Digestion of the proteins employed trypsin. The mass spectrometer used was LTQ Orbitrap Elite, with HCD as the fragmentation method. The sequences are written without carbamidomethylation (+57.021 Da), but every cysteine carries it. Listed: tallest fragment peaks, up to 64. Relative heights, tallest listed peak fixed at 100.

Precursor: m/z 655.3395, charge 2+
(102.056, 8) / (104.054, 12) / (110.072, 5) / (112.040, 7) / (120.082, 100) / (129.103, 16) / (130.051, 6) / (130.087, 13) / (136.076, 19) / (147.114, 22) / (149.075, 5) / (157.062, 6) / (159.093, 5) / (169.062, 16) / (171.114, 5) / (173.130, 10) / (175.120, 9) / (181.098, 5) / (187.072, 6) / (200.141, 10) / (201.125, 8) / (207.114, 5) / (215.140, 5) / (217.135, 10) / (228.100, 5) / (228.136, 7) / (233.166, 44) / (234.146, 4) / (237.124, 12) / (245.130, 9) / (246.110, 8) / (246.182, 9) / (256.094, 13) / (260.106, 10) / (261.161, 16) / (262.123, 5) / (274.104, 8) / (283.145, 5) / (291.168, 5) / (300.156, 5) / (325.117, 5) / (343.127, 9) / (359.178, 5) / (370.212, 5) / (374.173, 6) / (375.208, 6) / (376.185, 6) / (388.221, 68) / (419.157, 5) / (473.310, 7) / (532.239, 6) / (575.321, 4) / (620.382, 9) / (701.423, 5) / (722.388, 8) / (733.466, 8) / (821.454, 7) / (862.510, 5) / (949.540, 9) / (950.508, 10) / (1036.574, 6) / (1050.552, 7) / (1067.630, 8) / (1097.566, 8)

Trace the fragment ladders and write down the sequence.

Precursor m/z = 655.3395, charge = 2+, neutral mass = 1308.664 Da.

y fragments, read from the C-terminus, starting with one water and one proton (19.018):
y1 147.114: +128.096 = K
y2 246.182: +99.068 = V
y4 473.310: +227.128 = a mass that would fit A + R, or L/I + N, or Q + V
y5 620.382: +147.072 = F
y6 733.466: +113.084 = L/I
y7 862.510: +129.044 = E
y8 949.540: +87.030 = S
y9 1036.574: +87.034 = S
What remains between the final y ion and the whole peptide (MH+)? 273.10 = a mass that would fit C(+57.02) + L/I, or S + W

b series | from N-terminus | start H+ (1.007):
b1 130.051: +129.044 = possibly E
b2 187.072: +57.021 = G
b3 274.104: +87.032 = S

Sequence with mass gaps: {129.044}GSSSELF{227.128}VK. L = Leu or Ile.

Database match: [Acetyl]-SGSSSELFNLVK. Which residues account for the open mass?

The gap of 129.044 is [Acetyl]-S, calculated 129.043.
The gap of 227.128 is NL, calculated 227.127.
Peptide mass: 1308.656 Da (calculated).

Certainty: 99%
Matched peaks: {"a1": 102.056, "imm(F)": 120.082, "y1-H2O": 129.103, "b1": 130.051, "y1-NH3": 130.087, "y1": 147.114, "b2-H2O": 169.062, "b2": 187.072, "a3": 246.110, "y2": 246.182, "b3-H2O": 256.094, "b3": 274.104, "b4-H2O": 343.127, "LFN internal": 375.208, "y4": 473.310, "y5": 620.382, "y6": 733.466, "y7": 862.510, "y8": 949.540, "y9": 1036.574}
Likely co-fragmented peptide: IPFEVFIEGTR (2+), giving y1 175.120, y5 575.321, y6 722.388, y7 821.454, y9 1097.566